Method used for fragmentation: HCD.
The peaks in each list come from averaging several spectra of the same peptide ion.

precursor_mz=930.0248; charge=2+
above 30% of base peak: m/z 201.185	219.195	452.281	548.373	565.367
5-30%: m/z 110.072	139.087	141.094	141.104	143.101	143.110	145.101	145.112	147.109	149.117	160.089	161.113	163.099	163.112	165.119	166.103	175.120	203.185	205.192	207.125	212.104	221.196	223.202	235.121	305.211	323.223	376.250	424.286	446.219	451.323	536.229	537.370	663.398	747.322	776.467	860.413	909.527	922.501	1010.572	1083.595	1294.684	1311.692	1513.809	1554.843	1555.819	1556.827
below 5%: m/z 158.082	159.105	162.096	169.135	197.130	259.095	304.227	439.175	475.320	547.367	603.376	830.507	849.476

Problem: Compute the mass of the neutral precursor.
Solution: Taking the proton mass 1.00728 off the m/z and then multiplying by 2 gives 1858.035 Da.

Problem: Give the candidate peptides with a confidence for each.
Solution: [+304.2054]-FLPNPHWDPK[+304.2054]
Assignment confidence: 99%
Alternative assignments: none

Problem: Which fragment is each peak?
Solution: 110.072 is H immonium, 305.211 is tag ion, 424.286 is a1, 439.175 is internal-HWD, 446.219 is internal-PNPH, 451.323 is y1, 452.281 is b1, 536.229 is internal-PHWD, 537.370 is a2, 547.367 is b2-H2O, 548.373 is y2, 565.367 is b2, 663.398 is y3, 747.322 is internal-PNPHWD, 776.467 is b4, 849.476 is y4, 1010.572 is b6, 1083.595 is y6, 1294.684 is y8, 1311.692 is b8

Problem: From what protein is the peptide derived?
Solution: RNase adapter protein RapZ (rapZ, P0A894), residues 185 to 194.

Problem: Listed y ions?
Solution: y1, y2, y3, y4, y6 and y8.